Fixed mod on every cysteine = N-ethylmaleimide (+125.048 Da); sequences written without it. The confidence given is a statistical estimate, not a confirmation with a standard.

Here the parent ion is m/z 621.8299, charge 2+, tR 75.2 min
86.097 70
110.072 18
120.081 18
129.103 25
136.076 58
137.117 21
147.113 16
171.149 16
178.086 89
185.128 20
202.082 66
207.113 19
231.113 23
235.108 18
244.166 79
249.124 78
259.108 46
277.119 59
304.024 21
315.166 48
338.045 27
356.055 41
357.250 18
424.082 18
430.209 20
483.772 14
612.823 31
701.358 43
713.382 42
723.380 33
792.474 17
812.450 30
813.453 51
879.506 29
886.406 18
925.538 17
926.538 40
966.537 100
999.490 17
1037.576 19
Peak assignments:
  147.113 y1
  244.166 y2
  357.250 y3
  792.474 y7
  879.506 y8
  966.537 y9
  483.772 y9^2
  1037.576 y10
  277.119 b2
  886.406 b8
  999.490 b9
  129.103 y1-H2O
  259.108 b2-H2O
  178.086 a1
  249.124 a2
  612.823 prec-H2O^2
  86.097 immonium L/I
  110.072 immonium H
  136.076 immonium Y
Top candidate: (+42.01)-YASSANLHLPK
Certainty: moderate

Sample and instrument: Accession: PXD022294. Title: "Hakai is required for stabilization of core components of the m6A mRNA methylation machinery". Species of origin: Drosophila melanogaster. Conditions of this sample: strain: S2R+; material: cells; silac mix: Hakai knockdown (heavy) vs lacZ control knockdown (light), forward. Enzymatic digestion was performed using trypsin. The spectra come from Q Exactive Plus, and fragmentation was by HCD.